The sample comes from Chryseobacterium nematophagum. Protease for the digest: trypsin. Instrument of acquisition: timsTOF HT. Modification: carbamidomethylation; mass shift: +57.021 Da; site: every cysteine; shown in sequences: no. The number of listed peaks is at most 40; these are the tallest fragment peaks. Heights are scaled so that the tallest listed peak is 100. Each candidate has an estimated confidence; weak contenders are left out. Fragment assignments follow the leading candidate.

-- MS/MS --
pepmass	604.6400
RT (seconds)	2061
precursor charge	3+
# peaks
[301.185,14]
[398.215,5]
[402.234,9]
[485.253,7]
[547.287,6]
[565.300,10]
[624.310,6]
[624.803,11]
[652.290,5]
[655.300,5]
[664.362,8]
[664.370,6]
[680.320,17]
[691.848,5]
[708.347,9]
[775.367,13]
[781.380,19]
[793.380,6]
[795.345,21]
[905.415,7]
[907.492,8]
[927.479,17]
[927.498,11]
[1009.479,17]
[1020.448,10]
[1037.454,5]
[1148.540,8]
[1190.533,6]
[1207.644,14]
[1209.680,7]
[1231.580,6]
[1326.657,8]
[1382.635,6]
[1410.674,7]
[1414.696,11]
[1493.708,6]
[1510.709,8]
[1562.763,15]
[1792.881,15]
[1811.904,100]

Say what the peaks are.
301.185 y3 +PGK
402.234 y4 +T
565.300 y5 +Y
664.370 y6 +V
907.492 y8 +DK
547.287 y10++ +GE
1414.696 y13 +SFS
781.380 y14++ +F
398.215 b3 +HLF
485.253 b4 +S
905.415 b8
1020.448 b9 +D
1148.540 b10 +K
624.310 b11++ +V
1410.674 b12 +Y
1493.708 b13-H2O
1811.904 p

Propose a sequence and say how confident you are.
{"HLFSFSGEDKVYTPGK": 0.99}

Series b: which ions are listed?
b3, b4, b8, b9, b10, b11 and b12.

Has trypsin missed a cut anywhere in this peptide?
1 in total, after K10.

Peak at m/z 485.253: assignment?
The ion b4 accounts for m/z 485.253: the first 4 residues (HLFS), charge 1+.